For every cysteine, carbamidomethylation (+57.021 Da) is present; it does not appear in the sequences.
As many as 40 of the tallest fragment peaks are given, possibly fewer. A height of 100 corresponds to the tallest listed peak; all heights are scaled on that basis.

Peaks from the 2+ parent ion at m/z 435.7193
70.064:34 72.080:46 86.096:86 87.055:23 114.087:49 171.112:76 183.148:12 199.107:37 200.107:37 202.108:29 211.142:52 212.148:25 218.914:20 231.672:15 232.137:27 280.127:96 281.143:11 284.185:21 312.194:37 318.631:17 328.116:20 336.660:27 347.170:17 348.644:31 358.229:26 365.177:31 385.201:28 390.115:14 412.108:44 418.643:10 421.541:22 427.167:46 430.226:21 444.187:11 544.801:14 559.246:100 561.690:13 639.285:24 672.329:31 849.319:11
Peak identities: 232.14 is y2 +GR, 347.17 is y3 +D, 559.25 is y5 +PN[+0.9840], 280.13 is y5(2+), 672.33 is y6 +L, 385.20 is y7(2+) +P, 199.11 is b2 +TP, 312.19 is b3 +L, 444.19 is y4-H2O, 171.11 is a2, 183.15 is internal PL-CO, 211.14 is internal PL, 328.12 is internal PN[+0.9840]D, 70.06 is Imm-P, 86.10 is Imm-L/I
Best match: TPLPN[+0.9840]DGR
Est. probability: 0.95
Chemical formula: C36H59N11O14; Error: -0.3 ppm; Explained intensity: 51%; Bond coverage: 5 of 7

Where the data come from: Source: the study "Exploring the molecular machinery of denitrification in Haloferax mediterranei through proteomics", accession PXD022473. Taxonomy: Haloferax mediterranei ATCC 33500. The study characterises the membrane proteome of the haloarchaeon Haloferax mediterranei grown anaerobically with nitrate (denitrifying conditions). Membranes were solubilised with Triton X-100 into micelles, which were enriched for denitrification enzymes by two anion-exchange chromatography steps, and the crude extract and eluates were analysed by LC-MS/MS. Membrane pellet solubilised with Triton X-100, enriched by DEAE-Sepharose then Q-Sepharose; TCA precipitation, reduction, alkylation, trypsin in-solution digestion, C18 desalting; Agilent 1290 LC with AdvanceBio peptide mapping column, 6550 QTOF, positive ESI, Auto MS/MS top 20. Sample conditions: strain: R-4 (ATCC 33500); material: membrane fraction (detergent micelles); genotype: wild type; treatment: anaerobic with 50 mM nitrate (denitrifying); time: 6 days anaerobic incubation; medium: 20% salt water with 0.5% yeast extract; extract: Triton X-100 solubilised membrane proteins; method: reversed-phase peptide LC, positive ESI QTOF, Auto MS/MS. Enzymatic digestion was performed using trypsin. Peptide fragmentation: CID.